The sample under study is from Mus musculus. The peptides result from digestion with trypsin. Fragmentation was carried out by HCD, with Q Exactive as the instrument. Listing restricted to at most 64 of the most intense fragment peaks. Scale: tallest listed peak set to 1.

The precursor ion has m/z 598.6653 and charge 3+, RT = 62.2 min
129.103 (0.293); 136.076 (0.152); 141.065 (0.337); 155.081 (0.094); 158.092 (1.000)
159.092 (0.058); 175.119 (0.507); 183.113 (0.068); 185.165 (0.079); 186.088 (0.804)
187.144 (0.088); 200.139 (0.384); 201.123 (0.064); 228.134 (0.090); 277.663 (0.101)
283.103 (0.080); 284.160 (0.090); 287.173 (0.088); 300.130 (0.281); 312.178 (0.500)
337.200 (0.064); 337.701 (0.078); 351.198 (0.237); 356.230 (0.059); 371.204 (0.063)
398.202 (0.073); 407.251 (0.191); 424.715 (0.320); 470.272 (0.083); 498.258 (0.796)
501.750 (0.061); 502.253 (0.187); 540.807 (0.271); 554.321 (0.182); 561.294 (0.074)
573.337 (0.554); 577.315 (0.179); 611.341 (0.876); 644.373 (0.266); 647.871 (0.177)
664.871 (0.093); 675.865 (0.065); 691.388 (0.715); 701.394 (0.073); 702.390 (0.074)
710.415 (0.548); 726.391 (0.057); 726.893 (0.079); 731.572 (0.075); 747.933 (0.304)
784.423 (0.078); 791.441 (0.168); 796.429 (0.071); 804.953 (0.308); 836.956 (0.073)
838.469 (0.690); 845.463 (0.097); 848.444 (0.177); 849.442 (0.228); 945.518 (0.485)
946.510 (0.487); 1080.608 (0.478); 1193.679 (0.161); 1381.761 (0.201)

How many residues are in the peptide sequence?
Number of residues: 14.

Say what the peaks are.
175.119 [y1], 312.178 [y2], 498.258 [y3], 611.341 [y4], 710.415 [y5], 838.469 [y6], 1080.608 [y7], 540.807 [y7++], 647.871 [y9++], 1381.761 [y10], 691.388 [y10++], 747.933 [y11++], 804.953 [y12++], 186.088 [b2], 300.130 [b3], 283.103 [b3-NH3], 158.092 [a2], 183.113 [internal LS-H2O], 200.139 [internal NL-CO], 201.123 [internal LS], 228.134 [internal NL], 356.230 [internal IK(gg)], 371.204 [internal K(gg)Q], 470.272 [internal K(gg)QV], 159.092 [Imm-W]

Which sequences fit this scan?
{"NANLSTIK(gg)QVLWHR": "99%"}